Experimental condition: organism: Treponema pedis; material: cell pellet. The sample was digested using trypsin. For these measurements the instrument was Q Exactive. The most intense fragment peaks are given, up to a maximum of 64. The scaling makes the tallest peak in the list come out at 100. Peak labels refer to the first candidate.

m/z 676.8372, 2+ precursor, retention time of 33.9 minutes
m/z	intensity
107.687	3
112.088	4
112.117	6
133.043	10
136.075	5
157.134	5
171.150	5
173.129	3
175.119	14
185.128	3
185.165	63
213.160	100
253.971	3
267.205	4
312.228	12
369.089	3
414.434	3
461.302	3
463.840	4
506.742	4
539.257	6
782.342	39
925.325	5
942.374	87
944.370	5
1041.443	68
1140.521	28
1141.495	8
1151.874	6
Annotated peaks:
y1: 175.119
y4: 539.257
y7: 782.342
y8: 942.374
y9: 1041.443
y10: 1140.521
b2: 213.160
b3: 312.228
a2: 185.165
R-NH3 immonium: 112.088
C(cam) immonium: 133.043
Y immonium: 136.075
Top hit: VLVVC(cam)GGENSYR (firm)
Monoisotopic mass: 1351.6554 Da | Explained intensity: 86%